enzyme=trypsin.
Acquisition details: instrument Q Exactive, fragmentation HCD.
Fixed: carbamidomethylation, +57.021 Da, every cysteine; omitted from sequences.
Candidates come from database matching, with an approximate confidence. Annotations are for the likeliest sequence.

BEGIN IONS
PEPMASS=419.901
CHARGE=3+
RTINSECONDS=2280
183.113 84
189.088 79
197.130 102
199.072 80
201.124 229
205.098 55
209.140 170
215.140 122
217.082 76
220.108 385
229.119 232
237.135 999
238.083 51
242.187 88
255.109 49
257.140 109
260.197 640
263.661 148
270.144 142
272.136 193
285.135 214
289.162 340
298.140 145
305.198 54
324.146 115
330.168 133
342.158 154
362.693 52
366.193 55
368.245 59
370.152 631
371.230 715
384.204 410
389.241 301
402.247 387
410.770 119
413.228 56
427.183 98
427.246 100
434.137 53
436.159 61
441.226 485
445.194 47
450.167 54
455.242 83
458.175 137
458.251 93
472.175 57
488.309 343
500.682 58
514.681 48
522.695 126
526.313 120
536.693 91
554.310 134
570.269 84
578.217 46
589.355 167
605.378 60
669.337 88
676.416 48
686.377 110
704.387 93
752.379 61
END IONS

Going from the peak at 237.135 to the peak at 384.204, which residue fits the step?
That is a gap of 147.069, so it matches phenylalanine (F) (residue mass 147.068).

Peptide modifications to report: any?
No, none.

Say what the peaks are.
260.197 = y2+ | 389.241 = y3+ | 488.309 = y4+ | 589.355 = y5+ | 704.387 = y6+ | 237.135 = b2+ | 384.204 = b3+ | 441.226 = b4+ | 554.310 = b5+ | 669.337 = b6+ | 242.187 = y2-H2O+ | 371.230 = y3-H2O+ | 686.377 = y6-H2O+ | 366.193 = b3-H2O+ | 752.379 = b7-H2O+ | 209.140 = a2+ | 413.228 = a4+ | 526.313 = a5+ | 183.113 = TV-H2O internal | 189.088 = DT-CO internal | 199.072 = DT-H2O internal | 201.124 = TV internal | 205.098 = FG internal | 217.082 = DT internal | 229.119 = ID internal | 257.140 = HF-CO internal | 285.135 = HF internal | 330.168 = IDT internal | 342.158 = HFG internal | 445.194 = DTVE internal | 455.242 = HFGI internal

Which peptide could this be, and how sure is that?
1. VHFGIDTVELK - secure

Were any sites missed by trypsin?
The peptide contains none.

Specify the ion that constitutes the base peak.
At m/z 237.135 the ion is b2+, which denotes the first 2 residues (VH), charge 1+.

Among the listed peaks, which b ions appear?
b2, b3, b4, b5 and b6.

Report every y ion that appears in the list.
y2, y3, y4, y5 and y6.